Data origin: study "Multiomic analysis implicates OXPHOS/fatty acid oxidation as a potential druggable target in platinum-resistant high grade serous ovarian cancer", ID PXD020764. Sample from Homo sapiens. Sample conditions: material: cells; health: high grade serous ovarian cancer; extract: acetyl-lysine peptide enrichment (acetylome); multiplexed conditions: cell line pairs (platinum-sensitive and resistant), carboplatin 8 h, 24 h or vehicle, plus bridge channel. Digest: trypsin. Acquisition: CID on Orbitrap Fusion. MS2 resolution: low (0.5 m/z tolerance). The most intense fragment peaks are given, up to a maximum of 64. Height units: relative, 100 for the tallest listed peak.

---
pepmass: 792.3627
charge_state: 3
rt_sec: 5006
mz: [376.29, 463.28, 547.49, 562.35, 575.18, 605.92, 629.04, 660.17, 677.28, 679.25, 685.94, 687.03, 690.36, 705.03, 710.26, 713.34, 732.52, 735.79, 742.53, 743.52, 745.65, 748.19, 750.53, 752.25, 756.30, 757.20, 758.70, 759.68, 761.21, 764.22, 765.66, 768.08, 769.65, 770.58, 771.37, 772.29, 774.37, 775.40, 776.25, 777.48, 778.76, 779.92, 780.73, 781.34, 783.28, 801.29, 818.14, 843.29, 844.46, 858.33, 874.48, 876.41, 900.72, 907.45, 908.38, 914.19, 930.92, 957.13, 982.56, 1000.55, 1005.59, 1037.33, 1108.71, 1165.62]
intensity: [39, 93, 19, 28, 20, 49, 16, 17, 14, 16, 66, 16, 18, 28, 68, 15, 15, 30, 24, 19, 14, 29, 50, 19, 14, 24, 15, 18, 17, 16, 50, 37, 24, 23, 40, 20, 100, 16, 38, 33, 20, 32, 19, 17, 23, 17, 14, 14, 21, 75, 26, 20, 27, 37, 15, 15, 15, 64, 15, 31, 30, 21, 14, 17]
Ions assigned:
  376.29 y1
  463.28 y2
  562.35 y3
  605.92 y8^2+
  685.94 y9^2+
  690.36 b5
  750.53 y10^2+
  843.29 y12^2+ or b13^2+
  876.41 b7
  907.45 b14^2+
  957.13 b15^2+
  982.56 y14^2+
  1000.55 b16^2+
  1005.59 b8
  1165.62 b9
Peptide: [Acetyl]-AK[Acetyl]QYDSVEC[Carbamidomethyl]PFC[Carbamidomethyl]DEVSK[TMT6plex]
Confidence: confident
Mods: acetylation on the N-terminus, acetylation on K2, carbamidomethylation on C9, carbamidomethylation on C12 and a TMT 6/10/11-plex tag on K17 | Formula: C99[13C]4H156N23[15N]O36S2 | Share of listed intensity explained: 32% | Protein: Cyclin-dependent kinase 9 (CDK9, P50750) | Neutral mass: 2374.066 Da | Residues the ladder does not order: A1-Q3, Y4-D5, S6-V7, P10-E14